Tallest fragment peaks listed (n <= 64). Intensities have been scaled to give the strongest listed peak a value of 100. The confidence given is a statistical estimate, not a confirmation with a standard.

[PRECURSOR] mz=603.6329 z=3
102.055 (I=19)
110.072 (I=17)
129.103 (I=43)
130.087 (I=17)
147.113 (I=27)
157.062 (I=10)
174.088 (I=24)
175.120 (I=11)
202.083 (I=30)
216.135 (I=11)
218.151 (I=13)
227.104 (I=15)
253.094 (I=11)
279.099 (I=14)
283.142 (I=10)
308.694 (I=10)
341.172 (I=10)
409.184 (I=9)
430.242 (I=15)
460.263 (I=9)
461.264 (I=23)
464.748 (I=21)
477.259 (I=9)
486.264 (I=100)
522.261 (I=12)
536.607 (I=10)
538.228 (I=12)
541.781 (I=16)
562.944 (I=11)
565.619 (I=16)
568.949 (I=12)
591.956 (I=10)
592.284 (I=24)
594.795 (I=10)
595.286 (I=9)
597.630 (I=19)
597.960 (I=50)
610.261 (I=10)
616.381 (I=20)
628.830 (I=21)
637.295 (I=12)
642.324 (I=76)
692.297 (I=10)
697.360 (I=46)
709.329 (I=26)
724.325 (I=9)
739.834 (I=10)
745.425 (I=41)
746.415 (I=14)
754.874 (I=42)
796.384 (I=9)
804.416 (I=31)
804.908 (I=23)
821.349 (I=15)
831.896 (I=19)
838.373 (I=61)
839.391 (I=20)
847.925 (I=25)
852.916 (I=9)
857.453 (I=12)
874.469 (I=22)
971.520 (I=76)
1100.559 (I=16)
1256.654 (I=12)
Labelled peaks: y1 = 147.113 | y2 = 218.151 | y5 = 616.381 | y5++ = 308.694 | y6 = 745.425 | y7 = 874.469 | y8 = 971.520 | y8++ = 486.264 | y9 = 1100.559 | y11 = 1256.654 | y11++ = 628.830 | y12++ = 697.360 | y13++ = 754.874 | y14++ = 804.416 | y14+++ = 536.607 | y15++ = 847.925 | y15+++ = 565.619 | b2 = 202.083 | b6 = 610.261 | b7 = 709.329 | b8 = 838.373 | b13++ = 739.834 | b15++ = 831.896 | y1-H2O = 129.103 | y1-NH3 = 130.087 | y8-H2O++ = 477.259 | y9-H2O++ = 541.781 | b3-H2O = 283.142 | b7-NH3 = 692.297 | b8-NH3 = 821.349 | a2 = 174.088 | precursor-H2O+++ = 597.630 | precursor-NH3+++ = 597.960 | int. EP = 227.104 | int. DH = 253.094 | int. VDHG = 409.184 | Imm-E = 102.055 | Imm-H = 110.072
Candidate sequences: {"NSVDHGVEPEEERIAK": "near certain"}
Precursor error: +3.8 ppm; Taxon: Nitratidesulfovibrio vulgaris; Measured neutral mass: 1807.877 Da; Stretches of unproven order: E12-R13

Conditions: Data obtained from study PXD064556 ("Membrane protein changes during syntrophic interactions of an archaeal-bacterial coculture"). The study's record names Nitratidesulfovibrio vulgaris str. Hildenborough and Methanococcus maripaludis S2. Proteins were digested with trypsin. Acquired on Orbitrap Exploris 480 with HCD.